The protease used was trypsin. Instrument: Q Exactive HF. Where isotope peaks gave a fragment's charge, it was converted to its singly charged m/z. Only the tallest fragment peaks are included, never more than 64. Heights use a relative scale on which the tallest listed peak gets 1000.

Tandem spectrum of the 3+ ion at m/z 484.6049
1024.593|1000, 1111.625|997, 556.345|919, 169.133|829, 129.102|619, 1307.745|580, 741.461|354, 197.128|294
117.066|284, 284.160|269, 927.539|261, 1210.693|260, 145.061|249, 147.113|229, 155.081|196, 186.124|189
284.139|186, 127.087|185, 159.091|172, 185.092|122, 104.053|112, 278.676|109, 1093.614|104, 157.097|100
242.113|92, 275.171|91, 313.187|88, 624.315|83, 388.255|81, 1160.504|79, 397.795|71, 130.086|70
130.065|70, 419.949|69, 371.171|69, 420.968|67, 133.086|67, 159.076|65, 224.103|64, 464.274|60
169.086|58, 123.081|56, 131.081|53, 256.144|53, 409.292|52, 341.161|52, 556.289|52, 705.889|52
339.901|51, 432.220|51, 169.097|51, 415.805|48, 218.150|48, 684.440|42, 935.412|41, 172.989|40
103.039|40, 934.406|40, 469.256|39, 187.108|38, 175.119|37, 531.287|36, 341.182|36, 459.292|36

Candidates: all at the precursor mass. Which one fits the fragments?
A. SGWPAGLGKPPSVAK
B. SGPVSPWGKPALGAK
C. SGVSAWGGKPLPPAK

It is B, SGPVSPWGKPALGAK.

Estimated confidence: firm
Peak identities:
1024.593 y10
1111.625 y11
556.345 y6
169.133 int PV-CO
129.102 y1-H2O
1307.745 y13
741.461 y8
197.128 int PV
117.066 a2
284.160 int PVS
927.539 y9
1210.693 y12
145.061 b2
147.113 y1
155.081 int GP
186.124 int GK
284.139 int PW
127.087 int GP-CO
159.091 immonium W
185.092 int SP
278.676 y6++
1093.614 y11-H2O
157.097 int SP-CO
242.113 b3
275.171 y3
313.187 a4
624.315 int PVSPWG
388.255 y4
130.086 y1-NH3
371.171 int SPW
224.103 b3-H2O
464.274 y9++
256.144 int PW-CO
341.161 int PWG
169.097 int PA
218.150 y2
684.440 y7
469.256 int PWGK
187.108 int VS
341.182 b4
459.292 y5